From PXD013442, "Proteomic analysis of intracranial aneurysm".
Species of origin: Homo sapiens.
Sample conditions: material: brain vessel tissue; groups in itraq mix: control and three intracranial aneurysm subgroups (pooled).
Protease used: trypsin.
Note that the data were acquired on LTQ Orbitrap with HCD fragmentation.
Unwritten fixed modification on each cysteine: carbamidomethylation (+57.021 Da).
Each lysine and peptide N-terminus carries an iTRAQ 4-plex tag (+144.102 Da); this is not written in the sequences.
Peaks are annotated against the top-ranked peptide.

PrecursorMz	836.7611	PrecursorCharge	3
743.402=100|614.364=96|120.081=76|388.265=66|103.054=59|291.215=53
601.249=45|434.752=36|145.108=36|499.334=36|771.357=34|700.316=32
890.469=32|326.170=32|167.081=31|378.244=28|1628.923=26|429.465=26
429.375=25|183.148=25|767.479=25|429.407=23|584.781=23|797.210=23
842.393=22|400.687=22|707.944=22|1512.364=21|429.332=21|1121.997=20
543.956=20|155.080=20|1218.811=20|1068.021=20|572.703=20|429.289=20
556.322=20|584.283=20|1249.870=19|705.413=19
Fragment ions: 601.249 [y4] | 700.316 [y5] | 771.357 [y6] | 842.393 [y7] | 584.283 [y10 2+] | 499.334 [b3] | 614.364 [b4] | 743.402 [b5] | 890.469 [b6] | 326.170 [internal PLD] | 120.081 [imm F] | 145.108 [intact tag] | 584.781 [y10 2+ M+1]
What it could be:
1. LLQDEFPGIPSPLDAAVECHR (prob. 90%)
Chemical formula: C108[13C]3H174N29[15N]O34S; Monoisotopic mass: 2507.2600 Da; Precursor error: +0.6 ppm; Intensity explained: 44%; Backbone bonds with an ion: 9 of 20; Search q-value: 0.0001; Protein: Hemopexin (HPX, P02790); Location: 131-151; Species: Homo sapiens